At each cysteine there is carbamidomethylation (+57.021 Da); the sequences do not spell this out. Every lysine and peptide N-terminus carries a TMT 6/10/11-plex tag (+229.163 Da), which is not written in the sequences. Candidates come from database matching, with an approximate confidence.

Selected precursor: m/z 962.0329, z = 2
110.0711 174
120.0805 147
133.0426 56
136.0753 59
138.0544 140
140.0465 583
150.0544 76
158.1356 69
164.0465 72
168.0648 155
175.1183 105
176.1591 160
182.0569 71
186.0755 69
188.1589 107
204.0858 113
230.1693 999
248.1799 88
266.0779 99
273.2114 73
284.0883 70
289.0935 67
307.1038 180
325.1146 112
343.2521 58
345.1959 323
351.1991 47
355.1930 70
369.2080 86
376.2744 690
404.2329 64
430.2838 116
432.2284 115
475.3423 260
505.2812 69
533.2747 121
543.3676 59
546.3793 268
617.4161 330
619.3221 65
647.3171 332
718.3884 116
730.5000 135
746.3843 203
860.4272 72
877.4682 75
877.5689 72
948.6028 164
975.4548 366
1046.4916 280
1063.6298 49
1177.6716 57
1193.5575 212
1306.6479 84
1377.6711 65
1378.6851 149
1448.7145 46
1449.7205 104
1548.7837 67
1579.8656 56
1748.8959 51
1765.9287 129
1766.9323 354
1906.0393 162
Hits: {"DSTNVNDAFIAAVK": 0.99}
PTMs: only the fixed ones
Elemental formula: C79[13C]8H141N19[15N]2O27
Theoretical neutral mass: 1922.0515 Da
Mass error: -0.1 ppm
Matched intensity: 57%
From protein: small monomeric GTPase (NEMVEDRAFT_v1g191733, A7SNL1)
Protein positions: 157-170
Precursor neutral mass: 1922.051 Da
Annotated peaks:
| m/z | ion |
|---|---|
| 230.1693 | intact tag |
| 376.2744 | y1 |
| 975.4548 | b7 |
| 647.3171 | b4 |
| 617.4161 | y4 |
| 345.1959 | b1 |
| 1046.4916 | b8 |
| 546.3793 | y3 |
| 475.3423 | y2 |
| 1193.5575 | b9 |
| 746.3843 | b5 |
| 948.6028 | y7 |
| 120.0805 | imm. F |
| 730.5000 | y5 |
| 533.2747 | b3 |
| 718.3884 | a5 |
| 432.2284 | b2 |
| 1306.6479 | b10 |
| 877.5689 | y6 |
| 860.4272 | b6 |
| 505.2812 | a3 |
| 619.3221 | a4 |
| 1377.6711 | b11 |
| 404.2329 | a2 |
| 1177.6716 | y9 |
| 1063.6298 | y8 |
| 1448.7145 | b12 |

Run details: The sample derives from Nematostella vectensis. Conditions of this sample: material: decellularized mesoglea (extracellular matrix). enzyme=trypsin. Measured on Q Exactive.